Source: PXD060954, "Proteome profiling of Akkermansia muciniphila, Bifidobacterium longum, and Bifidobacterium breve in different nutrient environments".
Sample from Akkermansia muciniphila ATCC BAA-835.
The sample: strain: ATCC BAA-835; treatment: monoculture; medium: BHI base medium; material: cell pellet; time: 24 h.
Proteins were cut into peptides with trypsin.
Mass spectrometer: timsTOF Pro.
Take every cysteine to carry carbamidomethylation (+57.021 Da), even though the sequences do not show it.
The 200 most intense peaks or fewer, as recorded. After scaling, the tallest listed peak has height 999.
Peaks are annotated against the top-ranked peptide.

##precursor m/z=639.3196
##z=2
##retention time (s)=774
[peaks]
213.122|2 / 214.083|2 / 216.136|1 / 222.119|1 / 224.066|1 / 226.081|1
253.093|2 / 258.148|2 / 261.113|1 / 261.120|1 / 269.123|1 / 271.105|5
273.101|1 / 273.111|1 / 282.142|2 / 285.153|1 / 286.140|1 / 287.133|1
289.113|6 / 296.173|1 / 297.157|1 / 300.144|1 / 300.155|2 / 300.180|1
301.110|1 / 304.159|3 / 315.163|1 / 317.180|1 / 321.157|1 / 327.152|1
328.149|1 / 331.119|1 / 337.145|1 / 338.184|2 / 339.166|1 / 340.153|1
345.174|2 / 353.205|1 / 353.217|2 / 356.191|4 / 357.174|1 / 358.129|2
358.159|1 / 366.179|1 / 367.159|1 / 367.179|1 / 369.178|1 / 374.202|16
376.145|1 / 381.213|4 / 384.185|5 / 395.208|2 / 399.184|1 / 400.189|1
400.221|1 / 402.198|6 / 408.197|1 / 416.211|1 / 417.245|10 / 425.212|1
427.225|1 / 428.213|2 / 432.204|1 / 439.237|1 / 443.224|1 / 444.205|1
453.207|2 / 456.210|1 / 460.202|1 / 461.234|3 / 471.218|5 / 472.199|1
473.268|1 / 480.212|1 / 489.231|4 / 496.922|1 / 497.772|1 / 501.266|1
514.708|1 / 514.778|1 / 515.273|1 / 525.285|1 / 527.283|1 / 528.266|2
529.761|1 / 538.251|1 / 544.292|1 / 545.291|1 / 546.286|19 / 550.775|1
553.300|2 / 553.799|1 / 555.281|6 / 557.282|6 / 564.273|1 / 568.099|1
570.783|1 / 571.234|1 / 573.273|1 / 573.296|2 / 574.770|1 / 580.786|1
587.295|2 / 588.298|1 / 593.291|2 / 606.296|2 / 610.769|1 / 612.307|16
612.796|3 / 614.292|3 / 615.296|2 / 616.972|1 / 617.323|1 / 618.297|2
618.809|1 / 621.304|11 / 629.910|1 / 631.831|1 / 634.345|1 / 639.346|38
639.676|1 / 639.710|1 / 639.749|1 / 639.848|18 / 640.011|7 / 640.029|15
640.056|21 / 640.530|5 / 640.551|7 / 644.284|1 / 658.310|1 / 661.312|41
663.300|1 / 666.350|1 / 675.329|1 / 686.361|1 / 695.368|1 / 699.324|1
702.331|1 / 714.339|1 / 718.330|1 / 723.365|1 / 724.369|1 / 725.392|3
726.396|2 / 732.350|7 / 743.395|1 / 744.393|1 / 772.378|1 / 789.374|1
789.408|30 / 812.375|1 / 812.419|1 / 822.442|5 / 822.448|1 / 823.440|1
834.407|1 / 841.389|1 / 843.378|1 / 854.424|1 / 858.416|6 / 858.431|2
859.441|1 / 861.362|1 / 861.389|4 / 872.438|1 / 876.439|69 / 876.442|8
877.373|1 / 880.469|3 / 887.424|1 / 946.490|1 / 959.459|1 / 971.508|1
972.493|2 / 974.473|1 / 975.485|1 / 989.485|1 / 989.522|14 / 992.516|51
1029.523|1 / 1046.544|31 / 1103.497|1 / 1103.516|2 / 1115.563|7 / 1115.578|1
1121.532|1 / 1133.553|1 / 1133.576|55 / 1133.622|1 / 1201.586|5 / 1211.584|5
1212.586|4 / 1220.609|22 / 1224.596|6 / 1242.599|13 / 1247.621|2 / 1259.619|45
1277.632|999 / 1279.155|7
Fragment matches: 304.159 y2, 417.245 y3, 546.286 y4, 661.312 y5, 789.408 y6, 395.208 y6^2, 876.439 y7, 989.522 y8, 1046.544 y9, 1133.576 y10, 1220.609 y11, 289.113 b4, 402.198 b5, 489.231 b6, 617.323 b7, 732.350 b8, 861.389 b9, 974.473 b10, 1103.516 b11, 287.133 y2-NH3, 400.221 y3-NH3, 644.284 y5-NH3, 772.378 y6-NH3, 858.431 y7-H2O, 971.508 y8-H2O, 972.493 y8-NH3, 1029.523 y9-NH3, 1115.563 y10-H2O, 214.083 b3-H2O, 271.105 b4-H2O, 384.185 b5-H2O, 471.218 b6-H2O, 714.339 b8-H2O, 843.378 b9-H2O, 261.120 a4, 374.202 a5, 461.234 a6, 1277.632 precursor, 345.174 internal SSGL, 358.159 internal DEI, 460.202 internal SKDE, 859.441 y7-H2O isotope, 975.485 b10 isotope
Call: GSSGLSKDEIER
How sure: confident
Modifications: none
Mass error: -1.0 ppm
Explained intensity: 76%
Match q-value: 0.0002
Protein: Chaperone protein DnaK (dnaK, B2UKV6)
Protein positions: 500-511
Organism: Akkermansia muciniphila
Peptide ends: one end was not made by the enzyme
Order taken from the database: none